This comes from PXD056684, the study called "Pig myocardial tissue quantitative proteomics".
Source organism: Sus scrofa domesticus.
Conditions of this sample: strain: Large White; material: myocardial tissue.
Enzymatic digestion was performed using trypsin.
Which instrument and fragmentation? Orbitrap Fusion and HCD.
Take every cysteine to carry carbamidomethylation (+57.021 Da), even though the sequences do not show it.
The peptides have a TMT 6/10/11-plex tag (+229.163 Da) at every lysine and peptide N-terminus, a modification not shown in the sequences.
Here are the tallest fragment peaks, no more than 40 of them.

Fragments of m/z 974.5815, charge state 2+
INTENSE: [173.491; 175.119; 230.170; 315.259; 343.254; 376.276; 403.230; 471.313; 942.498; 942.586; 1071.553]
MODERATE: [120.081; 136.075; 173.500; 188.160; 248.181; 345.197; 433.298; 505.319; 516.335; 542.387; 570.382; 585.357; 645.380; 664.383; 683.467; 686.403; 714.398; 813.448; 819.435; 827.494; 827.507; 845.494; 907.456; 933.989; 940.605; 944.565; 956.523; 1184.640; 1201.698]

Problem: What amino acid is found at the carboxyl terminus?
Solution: The residue is lysine (K).

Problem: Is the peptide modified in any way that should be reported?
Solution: Yes, it bears oxidation on M12.

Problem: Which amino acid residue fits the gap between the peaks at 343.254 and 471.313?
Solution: Delta = 128.059; match: glutamine (Q) (residue mass 128.059).

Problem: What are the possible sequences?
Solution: IQVLGSLVSLEM[Oxidation]GK (99%)

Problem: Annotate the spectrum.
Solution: [(230.17, "cleaved tag"), (942.59, "precursor-CH4SO^2"), (471.31, "b2"), (343.25, "b1"), (376.28, "y1"), (315.26, "a1"), (570.38, "b3"), (433.30, "y2"), (683.47, "b4"), (845.49, "y6-CH4SO"), (940.61, "b7"), (516.34, "y3-CH4SO"), (1201.70, "y10-CH4SO"), (944.57, "y7-CH4SO"), (645.38, "y4-CH4SO"), (542.39, "a3")]
Looks chimeric with: LQNEIEDLM[Oxidation]VDVER/2 at m/z 974.50, with y1 175.12, y3 403.23, b3 585.36, b4 714.40, b6 956.52, b7 1071.55, b8 1184.64